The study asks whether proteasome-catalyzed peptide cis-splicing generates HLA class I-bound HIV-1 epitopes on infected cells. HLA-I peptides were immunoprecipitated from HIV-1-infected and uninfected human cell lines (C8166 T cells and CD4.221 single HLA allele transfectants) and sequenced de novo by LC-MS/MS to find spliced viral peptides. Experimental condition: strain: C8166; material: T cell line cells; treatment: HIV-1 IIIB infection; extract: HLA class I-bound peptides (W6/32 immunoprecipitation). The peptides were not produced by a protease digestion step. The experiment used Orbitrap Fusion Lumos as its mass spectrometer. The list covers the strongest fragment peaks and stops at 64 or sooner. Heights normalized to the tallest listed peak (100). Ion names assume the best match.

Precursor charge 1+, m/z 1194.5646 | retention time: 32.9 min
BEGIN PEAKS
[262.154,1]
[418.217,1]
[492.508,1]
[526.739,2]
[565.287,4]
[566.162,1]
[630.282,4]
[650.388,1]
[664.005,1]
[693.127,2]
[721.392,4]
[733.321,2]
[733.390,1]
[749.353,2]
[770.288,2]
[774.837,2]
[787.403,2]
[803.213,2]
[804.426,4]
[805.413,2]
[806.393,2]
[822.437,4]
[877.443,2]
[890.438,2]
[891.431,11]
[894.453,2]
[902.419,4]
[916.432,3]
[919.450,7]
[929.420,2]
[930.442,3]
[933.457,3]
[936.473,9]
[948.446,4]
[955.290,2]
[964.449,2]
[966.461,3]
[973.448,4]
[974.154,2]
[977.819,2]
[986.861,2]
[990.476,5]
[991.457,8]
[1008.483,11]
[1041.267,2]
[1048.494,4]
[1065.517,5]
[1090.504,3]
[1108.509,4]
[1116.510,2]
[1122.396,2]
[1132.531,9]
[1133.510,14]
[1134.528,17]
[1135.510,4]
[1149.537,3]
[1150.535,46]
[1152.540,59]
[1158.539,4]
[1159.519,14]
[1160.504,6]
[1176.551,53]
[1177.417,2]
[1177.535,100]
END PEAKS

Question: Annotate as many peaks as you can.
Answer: 418.22 [y3], 565.29 [y4], 630.28 [b5], 721.39 [y5], 804.43 [y6-H2O], 805.41 [y6-NH3], 822.44 [y6], 916.43 [b7-NH3], 919.45 [y7-NH3], 933.46 [b7], 936.47 [y7], 973.45 [b8-NH3], 990.48 [b8], 1048.49 [y8-NH3], 1065.52 [y8], 1176.55 [prec-H2O], 1177.54 [prec-NH3]

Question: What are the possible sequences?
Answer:
1. EENTRFRGW | confident, 99%